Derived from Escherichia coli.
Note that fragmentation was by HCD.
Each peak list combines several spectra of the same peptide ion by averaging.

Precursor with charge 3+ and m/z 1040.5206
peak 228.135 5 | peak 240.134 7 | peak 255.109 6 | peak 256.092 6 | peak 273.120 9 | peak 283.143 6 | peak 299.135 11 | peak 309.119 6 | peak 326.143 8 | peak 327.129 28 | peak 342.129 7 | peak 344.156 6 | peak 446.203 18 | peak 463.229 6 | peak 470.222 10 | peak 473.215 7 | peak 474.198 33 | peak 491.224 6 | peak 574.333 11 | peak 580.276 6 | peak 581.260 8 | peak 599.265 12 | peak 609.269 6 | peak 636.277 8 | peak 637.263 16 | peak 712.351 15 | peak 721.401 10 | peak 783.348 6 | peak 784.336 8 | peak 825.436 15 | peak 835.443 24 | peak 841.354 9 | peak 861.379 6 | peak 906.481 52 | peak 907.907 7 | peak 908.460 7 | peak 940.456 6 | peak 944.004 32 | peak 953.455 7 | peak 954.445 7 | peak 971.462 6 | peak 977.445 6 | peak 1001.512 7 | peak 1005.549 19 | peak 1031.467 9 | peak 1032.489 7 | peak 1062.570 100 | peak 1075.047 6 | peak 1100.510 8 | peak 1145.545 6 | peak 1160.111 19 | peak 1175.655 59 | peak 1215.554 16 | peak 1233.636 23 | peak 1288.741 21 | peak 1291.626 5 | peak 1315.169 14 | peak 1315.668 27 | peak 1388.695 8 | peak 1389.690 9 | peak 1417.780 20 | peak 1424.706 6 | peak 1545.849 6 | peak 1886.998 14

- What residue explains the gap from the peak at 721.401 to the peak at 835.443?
  With a residue mass of 114.043, asparagine (N) matches the gap of 114.042.

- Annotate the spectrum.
  574.333 -> y5, 721.401 -> y6, 835.443 -> y7, 906.481 -> y8, 1005.549 -> y9, 1062.570 -> y10, 1175.655 -> y11, 1288.741 -> y12, 1417.780 -> y13, 1886.998 -> y17, 944.004 -> y17 2+, 1001.512 -> y18 2+, 1075.047 -> y19 2+, 1160.111 -> y21 2+, 1233.636 -> y22 2+, 1315.169 -> y23 2+, 1388.695 -> y24 2+, 273.120 -> b3, 344.156 -> b4, 491.224 -> b5, 971.462 -> b9, 255.109 -> b3-H2O, 256.092 -> b3-NH3, 326.143 -> b4-H2O, 327.129 -> b4-NH3, 473.215 -> b5-H2O, 474.198 -> b5-NH3, 636.277 -> b6-H2O, 637.263 -> b6-NH3, 783.348 -> b7-H2O, 784.336 -> b7-NH3, 841.354 -> b8-NH3, 953.455 -> b9-H2O, 954.445 -> b9-NH3, 1215.554 -> b11-H2O, 907.907 -> b16-NH3 2+, 463.229 -> a5, 228.135 -> int GVA, 342.129 -> int PDE, 470.222 -> int PDEK, 599.265 -> int PDEKE, 712.351 -> int PDEKEI, 1315.668 -> y23 2+ M+1

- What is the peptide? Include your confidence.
  QGSAFYFGLFDPDEKEIIGVANFSNVVR, confident

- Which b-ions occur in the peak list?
  b3, b4, b5 and b9.

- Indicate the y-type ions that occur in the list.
  y5, y6, y7, y8, y9, y10, y11, y12, y13, y17, y18, y19, y21, y22, y23 and y24.

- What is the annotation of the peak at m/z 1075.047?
  For m/z 1075.047, the assignment is y19 2+: the last 19 residues (FDPDEKEIIGVANFSNVVR), charge 2+.

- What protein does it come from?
  [Ribosomal protein uS5]-alanine N-acetyltransferase (rimJ, P0A948), residues 72 to 99.